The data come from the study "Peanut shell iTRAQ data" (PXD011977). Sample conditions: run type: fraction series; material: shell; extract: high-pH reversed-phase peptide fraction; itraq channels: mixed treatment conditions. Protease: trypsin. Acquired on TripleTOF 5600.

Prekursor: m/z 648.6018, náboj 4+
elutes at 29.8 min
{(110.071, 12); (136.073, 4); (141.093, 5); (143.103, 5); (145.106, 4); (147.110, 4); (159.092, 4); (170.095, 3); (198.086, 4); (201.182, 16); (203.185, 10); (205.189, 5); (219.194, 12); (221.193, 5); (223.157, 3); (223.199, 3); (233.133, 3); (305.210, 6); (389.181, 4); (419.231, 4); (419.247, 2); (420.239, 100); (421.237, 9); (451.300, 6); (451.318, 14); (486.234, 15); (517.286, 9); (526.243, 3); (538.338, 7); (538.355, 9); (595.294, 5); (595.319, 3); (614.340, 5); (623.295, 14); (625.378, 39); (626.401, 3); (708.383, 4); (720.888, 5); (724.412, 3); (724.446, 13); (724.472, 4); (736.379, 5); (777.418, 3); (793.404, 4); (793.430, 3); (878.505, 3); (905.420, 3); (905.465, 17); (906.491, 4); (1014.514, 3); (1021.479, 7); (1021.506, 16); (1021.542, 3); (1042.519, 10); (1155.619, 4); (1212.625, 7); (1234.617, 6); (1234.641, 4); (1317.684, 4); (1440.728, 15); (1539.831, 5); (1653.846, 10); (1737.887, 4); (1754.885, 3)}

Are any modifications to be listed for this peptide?
The answer is yes: an iTRAQ 8-plex tag on the N-terminus and an iTRAQ 8-plex tag on K18.

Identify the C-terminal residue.
It is lysine (K).

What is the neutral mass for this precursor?
2590.378 Da. Working: subtract the proton mass 1.00728 from the m/z, then multiply by 4.

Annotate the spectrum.
110.071 imm H
136.073 imm Y
305.210 tag ion
389.181 internal PYQ
420.239 b(1)
451.318 y(1)
486.234 internal PPYQ
517.286 b(2)
538.355 y(2)
614.340 b(3)
623.295 internal PPYQH
625.378 y(3)
720.888 b(10)²⁺
724.446 y(4)
736.379 internal PPYQHI
777.418 b(4)
905.465 b(5)
1042.519 b(6)
1155.619 b(7)
1212.625 b(8)
1440.728 b(10)
1539.831 b(11)
1653.846 b(12)
1737.887 b(13)-NH3
1754.885 b(13)

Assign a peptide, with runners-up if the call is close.
#1 [iTRAQ8plex]-DPPYQHIGIDVNTLVSSK[iTRAQ8plex] [99%]

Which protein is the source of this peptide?
Legume lectin domain-containing protein (Ahy_A09g041435, A0A445BCS5), residues 443 to 460.

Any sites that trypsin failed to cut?
Missed sites: 0.